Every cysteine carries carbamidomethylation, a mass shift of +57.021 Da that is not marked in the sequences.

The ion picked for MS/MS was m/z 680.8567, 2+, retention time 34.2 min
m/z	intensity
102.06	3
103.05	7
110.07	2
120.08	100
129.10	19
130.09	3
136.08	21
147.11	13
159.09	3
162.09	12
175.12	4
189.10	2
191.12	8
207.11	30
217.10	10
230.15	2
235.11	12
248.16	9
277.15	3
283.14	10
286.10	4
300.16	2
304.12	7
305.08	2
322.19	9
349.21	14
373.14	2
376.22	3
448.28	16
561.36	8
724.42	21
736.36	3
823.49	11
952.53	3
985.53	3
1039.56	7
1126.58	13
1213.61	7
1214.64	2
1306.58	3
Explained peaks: 147.11 [y1 +K] | 248.16 [y2 +T] | 349.21 [y3 +T] | 448.28 [y4 +V] | 561.36 [y5 +I] | 724.42 [y6 +Y] | 823.49 [y7 +V] | 952.53 [y8 +E] | 1039.56 [y9 +S] | 1126.58 [y10 +S] | 1213.61 [y11 +S] | 235.11 [b2 +FS] | 129.10 [y1-18] | 130.09 [y1-17] | 230.15 [y2-18] | 217.10 [b2-18] | 304.12 [b3-18] | 207.11 [a2] | 277.15 [internal YI] | 376.22 [internal VYI] | 102.06 [imm. E] | 120.08 [imm. F] | 136.08 [imm. Y]
Best match: FSSSEVYIVTTK (prob. 0.99)
Molecular formula: C62H97N13O21; Calculated monoisotopic mass: 1359.6922 Da; Precursor error: +4.9 ppm; Backbone bonds with an ion: 11 of 11; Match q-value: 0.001; Observed mass: 1359.699 Da; Stretches of unproven order: none

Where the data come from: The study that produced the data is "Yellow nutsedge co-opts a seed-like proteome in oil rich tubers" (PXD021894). Sample conditions: organism: Cyperus esculentus var. sativus. Proteins were cut into peptides with trypsin. MS2 spectra: HCD, acquired on Q Exactive HF.